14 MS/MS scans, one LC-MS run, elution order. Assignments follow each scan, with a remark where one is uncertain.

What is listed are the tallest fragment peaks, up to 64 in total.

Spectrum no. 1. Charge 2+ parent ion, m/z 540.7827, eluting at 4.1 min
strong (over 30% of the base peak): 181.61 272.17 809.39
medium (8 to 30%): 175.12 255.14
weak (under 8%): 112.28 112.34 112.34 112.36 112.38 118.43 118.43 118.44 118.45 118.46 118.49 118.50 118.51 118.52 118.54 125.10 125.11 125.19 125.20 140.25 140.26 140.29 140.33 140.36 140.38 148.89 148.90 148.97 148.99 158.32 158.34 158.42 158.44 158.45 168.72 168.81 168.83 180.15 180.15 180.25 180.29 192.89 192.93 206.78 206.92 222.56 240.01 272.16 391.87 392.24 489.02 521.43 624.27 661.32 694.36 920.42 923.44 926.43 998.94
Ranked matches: no confident match

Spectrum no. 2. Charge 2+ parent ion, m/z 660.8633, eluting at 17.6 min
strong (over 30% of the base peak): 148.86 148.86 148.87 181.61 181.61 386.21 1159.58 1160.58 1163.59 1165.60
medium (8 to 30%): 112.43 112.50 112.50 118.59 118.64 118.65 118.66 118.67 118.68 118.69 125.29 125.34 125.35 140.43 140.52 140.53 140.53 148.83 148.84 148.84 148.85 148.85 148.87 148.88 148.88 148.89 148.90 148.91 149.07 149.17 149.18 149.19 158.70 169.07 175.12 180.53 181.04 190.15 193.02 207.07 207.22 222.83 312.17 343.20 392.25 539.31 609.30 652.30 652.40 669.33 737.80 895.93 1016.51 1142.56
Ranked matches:
1. [TMTpro]-SFLPGEGPGR (likely, 65%)
Annotation: y1 (175.12), y3-NH3 (312.17), y4 (386.21), b1 (392.25), b2 (539.31), y7-NH3 (652.30), b3 (652.40), y7 (669.33)

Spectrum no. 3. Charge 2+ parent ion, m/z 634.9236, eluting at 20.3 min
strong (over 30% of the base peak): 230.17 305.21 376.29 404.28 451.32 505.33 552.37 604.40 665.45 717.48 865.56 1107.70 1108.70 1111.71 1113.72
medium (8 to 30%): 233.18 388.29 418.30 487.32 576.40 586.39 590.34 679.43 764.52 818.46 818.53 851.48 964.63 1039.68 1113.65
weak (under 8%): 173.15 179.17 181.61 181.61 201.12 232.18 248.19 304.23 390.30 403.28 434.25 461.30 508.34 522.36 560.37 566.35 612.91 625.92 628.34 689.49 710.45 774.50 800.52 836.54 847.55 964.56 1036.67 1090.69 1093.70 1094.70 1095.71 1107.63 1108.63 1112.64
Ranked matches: no confident match

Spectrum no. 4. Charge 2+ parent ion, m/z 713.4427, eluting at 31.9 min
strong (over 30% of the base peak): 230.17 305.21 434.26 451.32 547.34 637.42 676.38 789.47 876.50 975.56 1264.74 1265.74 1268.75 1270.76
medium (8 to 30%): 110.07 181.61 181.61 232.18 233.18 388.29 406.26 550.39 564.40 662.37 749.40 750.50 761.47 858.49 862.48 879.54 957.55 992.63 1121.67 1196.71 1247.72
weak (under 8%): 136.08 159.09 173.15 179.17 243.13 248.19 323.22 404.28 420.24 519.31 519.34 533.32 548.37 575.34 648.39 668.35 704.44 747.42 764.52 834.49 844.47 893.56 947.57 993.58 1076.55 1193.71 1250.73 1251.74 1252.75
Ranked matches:
1. [TMTpro]-ELELSVK[TMTpro] (probable, 85%)
Annotation: internal-LE (243.13), cleaved tag (305.21), a1 (406.26), b1 (434.26), y1 (451.32), a2 (519.34), b2 (547.34), y2 (550.39), y3 (637.42), a3 (648.39), b3 (676.38), p-H2O++ (704.44), y4 (750.50), a4 (761.47), b4 (789.47), b5-H2O (858.49), b5 (876.50), y5 (879.54), a6 (947.57), b6-H2O (957.55), b6 (975.56), y6 (992.63)

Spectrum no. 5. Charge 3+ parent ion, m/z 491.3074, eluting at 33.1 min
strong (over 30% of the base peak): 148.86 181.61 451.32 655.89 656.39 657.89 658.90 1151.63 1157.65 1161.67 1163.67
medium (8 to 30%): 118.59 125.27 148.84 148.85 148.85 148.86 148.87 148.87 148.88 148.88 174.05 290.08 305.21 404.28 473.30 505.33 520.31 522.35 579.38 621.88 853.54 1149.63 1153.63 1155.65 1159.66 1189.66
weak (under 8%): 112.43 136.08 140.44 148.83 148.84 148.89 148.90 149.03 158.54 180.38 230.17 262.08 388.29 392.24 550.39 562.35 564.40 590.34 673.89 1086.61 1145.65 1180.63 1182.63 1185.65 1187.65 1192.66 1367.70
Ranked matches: unidentified

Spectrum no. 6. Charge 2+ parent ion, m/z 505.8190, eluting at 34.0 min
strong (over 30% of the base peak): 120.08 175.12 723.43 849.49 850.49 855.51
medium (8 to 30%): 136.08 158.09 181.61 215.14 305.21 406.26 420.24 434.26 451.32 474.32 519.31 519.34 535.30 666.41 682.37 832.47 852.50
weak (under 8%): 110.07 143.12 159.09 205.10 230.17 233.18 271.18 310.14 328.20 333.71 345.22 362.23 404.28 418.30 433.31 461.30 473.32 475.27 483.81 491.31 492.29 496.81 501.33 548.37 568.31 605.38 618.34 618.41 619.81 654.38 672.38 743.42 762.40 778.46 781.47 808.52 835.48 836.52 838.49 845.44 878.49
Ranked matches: no peptide assigned

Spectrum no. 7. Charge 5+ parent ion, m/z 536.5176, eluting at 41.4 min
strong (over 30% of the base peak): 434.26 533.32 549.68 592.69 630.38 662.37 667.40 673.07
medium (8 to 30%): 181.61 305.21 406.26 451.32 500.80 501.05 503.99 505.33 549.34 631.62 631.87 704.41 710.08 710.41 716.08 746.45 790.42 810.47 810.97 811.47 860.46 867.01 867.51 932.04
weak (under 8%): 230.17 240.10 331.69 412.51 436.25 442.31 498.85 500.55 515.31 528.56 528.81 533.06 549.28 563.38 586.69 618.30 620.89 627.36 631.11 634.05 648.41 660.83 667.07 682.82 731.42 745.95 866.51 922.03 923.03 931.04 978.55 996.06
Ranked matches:
1. [TMTpro]-EVEQLEHLRDELK[TMTpro]K[TMTpro] (confident, 99%)
Annotation: cleaved tag (305.21), a1 (406.26), b1 (434.26), y2++ (442.31), y1 (451.32), y3++ (498.85), y7+++ (503.99), a2 (505.33), b2-H2O (515.31), b2 (533.32), y8+++ (549.68), y4++ (563.38), y9+++ (592.69), y5++ (620.89), y10+++ (630.38), b3 (662.37), y11+++ (673.07), y12+++ (716.08), b4 (790.42)

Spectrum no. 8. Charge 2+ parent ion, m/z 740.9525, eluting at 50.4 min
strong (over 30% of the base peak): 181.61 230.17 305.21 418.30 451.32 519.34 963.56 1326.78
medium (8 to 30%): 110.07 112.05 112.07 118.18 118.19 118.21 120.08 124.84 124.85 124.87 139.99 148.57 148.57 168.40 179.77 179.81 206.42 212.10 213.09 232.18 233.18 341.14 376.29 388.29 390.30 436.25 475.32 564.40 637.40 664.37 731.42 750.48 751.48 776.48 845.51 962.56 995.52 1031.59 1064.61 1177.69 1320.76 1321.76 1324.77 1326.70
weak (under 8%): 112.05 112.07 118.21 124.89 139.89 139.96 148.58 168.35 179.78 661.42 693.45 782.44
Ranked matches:
1. [TMTpro]-TLDPLWK[TMTpro] (unlikely, 30%)
Annotation: cleaved tag (305.21), y1 (451.32), b2 (519.34), y2 (637.40), b4 (731.42), y3 (750.48), y5 (962.56)

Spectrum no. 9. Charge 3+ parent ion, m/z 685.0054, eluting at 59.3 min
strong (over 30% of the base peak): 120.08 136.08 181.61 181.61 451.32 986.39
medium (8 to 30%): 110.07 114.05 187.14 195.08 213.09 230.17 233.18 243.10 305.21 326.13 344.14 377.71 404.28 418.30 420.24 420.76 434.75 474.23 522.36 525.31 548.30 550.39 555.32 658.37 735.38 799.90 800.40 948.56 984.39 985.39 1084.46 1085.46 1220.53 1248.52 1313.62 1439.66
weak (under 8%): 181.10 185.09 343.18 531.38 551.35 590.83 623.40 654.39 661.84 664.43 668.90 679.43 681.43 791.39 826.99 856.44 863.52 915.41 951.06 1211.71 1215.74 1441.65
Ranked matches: none found

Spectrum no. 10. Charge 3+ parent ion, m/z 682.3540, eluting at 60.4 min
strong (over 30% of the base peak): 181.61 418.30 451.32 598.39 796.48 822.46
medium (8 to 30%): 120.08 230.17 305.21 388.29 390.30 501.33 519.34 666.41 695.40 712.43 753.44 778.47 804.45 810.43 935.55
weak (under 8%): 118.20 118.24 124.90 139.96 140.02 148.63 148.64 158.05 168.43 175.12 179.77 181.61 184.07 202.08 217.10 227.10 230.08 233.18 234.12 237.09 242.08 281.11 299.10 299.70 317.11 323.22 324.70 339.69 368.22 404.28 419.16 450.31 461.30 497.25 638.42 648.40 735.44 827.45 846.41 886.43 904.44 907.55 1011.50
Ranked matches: none found

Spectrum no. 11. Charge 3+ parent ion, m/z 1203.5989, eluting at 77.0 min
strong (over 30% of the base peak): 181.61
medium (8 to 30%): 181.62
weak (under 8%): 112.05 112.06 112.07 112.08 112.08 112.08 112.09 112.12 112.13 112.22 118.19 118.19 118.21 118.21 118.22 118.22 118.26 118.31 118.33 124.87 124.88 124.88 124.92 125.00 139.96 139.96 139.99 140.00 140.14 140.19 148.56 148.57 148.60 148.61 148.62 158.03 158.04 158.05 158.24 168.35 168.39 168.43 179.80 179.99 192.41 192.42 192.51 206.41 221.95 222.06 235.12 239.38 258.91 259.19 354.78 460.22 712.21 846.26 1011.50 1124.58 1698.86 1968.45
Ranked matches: unknown

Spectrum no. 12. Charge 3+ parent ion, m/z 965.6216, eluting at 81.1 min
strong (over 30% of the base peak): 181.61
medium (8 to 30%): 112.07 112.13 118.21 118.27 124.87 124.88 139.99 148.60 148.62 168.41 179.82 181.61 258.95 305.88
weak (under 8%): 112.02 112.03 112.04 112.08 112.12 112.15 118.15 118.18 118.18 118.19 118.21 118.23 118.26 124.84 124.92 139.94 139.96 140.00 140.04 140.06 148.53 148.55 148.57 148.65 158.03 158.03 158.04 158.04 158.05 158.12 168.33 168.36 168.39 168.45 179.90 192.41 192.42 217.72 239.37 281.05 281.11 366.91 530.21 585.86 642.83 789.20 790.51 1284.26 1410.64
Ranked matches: no confident match

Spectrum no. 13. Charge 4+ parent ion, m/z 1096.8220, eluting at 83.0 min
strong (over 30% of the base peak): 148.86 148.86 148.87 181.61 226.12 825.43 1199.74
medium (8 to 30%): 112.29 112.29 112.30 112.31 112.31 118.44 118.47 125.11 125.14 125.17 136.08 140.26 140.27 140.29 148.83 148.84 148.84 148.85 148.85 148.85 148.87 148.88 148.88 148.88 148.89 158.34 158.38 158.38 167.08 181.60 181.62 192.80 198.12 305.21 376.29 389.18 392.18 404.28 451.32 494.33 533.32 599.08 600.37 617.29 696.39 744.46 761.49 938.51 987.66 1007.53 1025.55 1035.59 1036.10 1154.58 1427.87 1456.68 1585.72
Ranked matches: no confident match

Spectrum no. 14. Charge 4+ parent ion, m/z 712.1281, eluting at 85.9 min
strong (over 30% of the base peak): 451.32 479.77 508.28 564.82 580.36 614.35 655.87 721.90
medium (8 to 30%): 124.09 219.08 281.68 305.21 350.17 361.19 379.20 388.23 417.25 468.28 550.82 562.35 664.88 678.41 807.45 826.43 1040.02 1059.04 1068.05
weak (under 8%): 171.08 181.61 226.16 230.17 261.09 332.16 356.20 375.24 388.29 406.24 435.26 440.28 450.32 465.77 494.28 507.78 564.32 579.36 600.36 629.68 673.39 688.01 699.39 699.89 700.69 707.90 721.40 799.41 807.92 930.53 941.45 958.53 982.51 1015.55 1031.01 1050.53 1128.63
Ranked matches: none found

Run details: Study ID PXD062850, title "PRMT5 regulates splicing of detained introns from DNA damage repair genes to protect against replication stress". Sample source (organism): Homo sapiens. Conditions of this sample: material: Merkel cell carcinoma cells. Proteins were cut into peptides with trypsin. Fragment spectra were generated by HCD and measured on Orbitrap Eclipse.